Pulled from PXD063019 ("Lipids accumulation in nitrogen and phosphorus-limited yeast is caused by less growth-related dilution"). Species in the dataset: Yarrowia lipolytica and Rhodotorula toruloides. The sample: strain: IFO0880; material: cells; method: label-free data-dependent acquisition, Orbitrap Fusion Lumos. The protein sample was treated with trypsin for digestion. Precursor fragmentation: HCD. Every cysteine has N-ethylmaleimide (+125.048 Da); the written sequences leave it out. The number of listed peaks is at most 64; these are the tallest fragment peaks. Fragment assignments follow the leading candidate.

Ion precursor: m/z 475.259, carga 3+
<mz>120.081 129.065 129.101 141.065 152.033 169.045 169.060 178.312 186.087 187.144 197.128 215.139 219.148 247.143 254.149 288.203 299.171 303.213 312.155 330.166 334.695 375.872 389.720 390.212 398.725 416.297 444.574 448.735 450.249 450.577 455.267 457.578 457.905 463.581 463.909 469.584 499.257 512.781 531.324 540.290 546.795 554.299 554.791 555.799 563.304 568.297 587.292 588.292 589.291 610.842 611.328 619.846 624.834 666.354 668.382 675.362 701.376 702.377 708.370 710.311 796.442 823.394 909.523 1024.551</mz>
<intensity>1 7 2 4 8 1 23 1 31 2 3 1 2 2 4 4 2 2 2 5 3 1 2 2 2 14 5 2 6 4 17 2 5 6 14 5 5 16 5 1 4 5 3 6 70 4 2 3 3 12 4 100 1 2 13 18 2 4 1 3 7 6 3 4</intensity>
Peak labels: y1-H2O (129.10); b2-NH3 (169.06); b2 (186.09); int(LT-CO) (187.14); int(LT-H2O) (197.13); int(LT) (215.14); b3 (299.17); y2 (303.21); int(LTD-H2O) (312.16); int(LTD) (330.17); y5(2+) (334.70); y9(3+) (375.87); y6-H2O(2+) (389.72); y6-NH3(2+) (390.21); y6(2+) (398.73); y3 (416.30); y7(2+) (455.27); precursor-NH3(3+) (469.58); y8(2+) (512.78); y4 (531.32); y9-H2O(2+) (554.30); y9-NH3(2+) (554.79); y9(2+) (563.30); y10-H2O(2+) (610.84); y10-NH3(2+) (611.33); y10(2+) (619.85); y5 (668.38); y11-NH3(2+) (675.36); y6 (796.44); y7 (909.52); y8 (1024.55)
Interpretation: GQLTDLQHDIRK
How sure: 99%
Modifications: none
Share of listed intensity explained: 75%
Bond coverage: 9 of 11
Taxon: Rhodotorula toruloides
Precursor neutral mass: 1422.755 Da
Order not shown by the fragments: G1-Q2, R11-K12